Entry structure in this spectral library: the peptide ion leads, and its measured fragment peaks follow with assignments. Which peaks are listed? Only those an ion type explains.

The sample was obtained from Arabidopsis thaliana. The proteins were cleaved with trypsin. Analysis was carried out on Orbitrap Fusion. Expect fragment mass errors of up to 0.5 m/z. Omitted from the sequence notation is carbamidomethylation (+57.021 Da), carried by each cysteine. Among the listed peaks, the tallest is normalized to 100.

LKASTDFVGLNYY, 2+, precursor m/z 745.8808
1147.59 / 20 <b11 iso1>
1146.69 / 39 <b11>
1032.67 / 18 <b10>
920.46 / 10 <b9 iso1>
919.51 / 26 <b9>
863.49 / 11 <b8 iso1>
862.42 / 16 <b8>
844.53 / 6 <b8-H2O>
764.40 / 7 <b7 iso1>
763.43 / 13 <b7>
735.41 / 6 <a7>
459.17 / 5 <y3>
442.16 / 8 <y3-NH3>
345.11 / 30 <y2>
328.12 / 6 <y2-NH3>
313.16 / 6 <b3>
285.13 / 17 <a3>
242.13 / 12 <b2>
182.04 / 18 <y1>
136.07 / 100 <imm(Y)>
Estimated confidence: high